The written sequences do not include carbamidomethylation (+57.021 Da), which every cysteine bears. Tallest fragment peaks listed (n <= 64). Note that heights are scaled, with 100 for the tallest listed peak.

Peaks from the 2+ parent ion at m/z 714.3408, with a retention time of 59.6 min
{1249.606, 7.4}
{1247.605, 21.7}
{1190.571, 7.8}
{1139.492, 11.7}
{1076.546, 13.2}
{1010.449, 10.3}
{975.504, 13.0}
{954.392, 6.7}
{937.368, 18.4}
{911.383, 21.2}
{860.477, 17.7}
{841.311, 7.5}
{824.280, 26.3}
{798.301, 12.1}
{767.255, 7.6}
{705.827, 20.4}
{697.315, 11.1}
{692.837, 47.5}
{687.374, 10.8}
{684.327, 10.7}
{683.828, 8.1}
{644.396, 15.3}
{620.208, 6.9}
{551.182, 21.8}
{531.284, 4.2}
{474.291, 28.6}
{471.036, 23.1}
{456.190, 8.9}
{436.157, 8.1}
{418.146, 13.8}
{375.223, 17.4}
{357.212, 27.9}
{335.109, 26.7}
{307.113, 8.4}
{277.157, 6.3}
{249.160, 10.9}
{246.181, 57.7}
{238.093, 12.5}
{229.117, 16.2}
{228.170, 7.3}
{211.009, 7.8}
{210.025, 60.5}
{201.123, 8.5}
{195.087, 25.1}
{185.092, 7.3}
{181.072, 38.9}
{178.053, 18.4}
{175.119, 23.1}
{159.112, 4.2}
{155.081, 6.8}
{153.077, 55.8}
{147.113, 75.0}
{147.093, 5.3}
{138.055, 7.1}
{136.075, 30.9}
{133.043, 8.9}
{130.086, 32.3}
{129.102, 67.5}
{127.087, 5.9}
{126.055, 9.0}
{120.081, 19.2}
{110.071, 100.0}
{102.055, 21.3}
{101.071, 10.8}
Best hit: [+43.0058]-HGNTDSEGIVEVK, 0.99
Mods: carbamylation on the N-terminus; Theoretical neutral mass: 1426.6688 Da; Precursor error: -1.3 ppm; Share of listed intensity explained: 62%; Cleavages seen: 11 of 12; Protein match: Complement factor I (CFI, P05156); Position in protein: 118-130; Taxon: Homo sapiens; Precursor neutral mass: 1426.667 Da; Order not fixed by the main ion series: S6-E7
Fragment assignments: 102.06 immonium E, 110.07 immonium H, 129.10 y_1-H2O, 130.09 y_1-NH3, 147.11 y_1, 153.08 a_1, 181.07 b_1, 201.12 int. VE-CO, 228.17 y_2-H2O, 229.12 int. VE, 238.09 b_2, 246.18 y_2, 335.11 b_3-NH3, 357.21 y_3-H2O, 375.22 y_3, 436.16 b_4-NH3, 474.29 y_4, 551.18 b_5-NH3, 644.40 y_6, 705.83 p-NH3++, 767.26 b_7-NH3, 824.28 b_8-NH3, 841.31 b_8, 860.48 y_8, 937.37 b_9-NH3, 954.39 b_9, 975.50 y_9, 1076.55 y_10, 1247.61 y_12

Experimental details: The specimen is from Homo sapiens. The digest was prepared with trypsin. Tandem mass spectra were obtained by HCD.